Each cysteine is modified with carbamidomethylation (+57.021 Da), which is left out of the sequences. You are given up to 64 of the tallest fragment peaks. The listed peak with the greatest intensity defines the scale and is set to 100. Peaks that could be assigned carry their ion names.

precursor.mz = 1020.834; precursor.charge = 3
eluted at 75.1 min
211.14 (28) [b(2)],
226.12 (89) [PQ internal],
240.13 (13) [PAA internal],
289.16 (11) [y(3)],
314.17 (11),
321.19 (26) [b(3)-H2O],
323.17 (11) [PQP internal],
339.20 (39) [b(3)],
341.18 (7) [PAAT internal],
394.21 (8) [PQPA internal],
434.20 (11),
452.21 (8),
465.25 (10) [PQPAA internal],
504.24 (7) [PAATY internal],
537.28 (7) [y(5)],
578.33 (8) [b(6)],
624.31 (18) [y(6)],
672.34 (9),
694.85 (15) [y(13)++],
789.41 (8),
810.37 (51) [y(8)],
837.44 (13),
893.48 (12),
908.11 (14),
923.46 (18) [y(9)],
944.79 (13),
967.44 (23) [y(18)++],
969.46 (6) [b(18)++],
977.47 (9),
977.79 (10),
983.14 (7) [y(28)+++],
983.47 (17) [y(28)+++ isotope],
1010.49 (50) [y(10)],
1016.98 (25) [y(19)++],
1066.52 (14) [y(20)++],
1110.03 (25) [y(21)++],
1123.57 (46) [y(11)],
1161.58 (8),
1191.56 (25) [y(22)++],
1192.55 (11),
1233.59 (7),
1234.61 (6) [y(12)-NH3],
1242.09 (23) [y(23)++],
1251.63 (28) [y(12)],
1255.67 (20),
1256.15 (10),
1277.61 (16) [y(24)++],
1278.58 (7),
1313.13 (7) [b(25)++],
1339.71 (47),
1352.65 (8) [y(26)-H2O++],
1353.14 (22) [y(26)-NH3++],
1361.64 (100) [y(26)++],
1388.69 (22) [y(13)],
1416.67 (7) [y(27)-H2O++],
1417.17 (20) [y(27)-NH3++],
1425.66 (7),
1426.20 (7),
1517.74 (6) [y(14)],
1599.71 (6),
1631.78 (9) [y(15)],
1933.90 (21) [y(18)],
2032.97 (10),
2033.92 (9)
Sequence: IPQPAATYSVVGNMNEHQLSIGESTFGGR
P(correct): 99%
Monoisotopic mass: 3059.4771 Da
Matched intensity: 77%
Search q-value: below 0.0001
Source protein: Dipeptidase (MXAN_6589, Q1CY13)
Residues the ladder does not order: P4-A5, G12-M14, G22-E23, G27-R29

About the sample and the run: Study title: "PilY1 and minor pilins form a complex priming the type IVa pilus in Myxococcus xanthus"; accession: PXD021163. Sample from Myxococcus xanthus DK 1622. Sample conditions: strain: DK1622 derivative. The proteins had been digested by trypsin. The spectra were recorded on Q Exactive.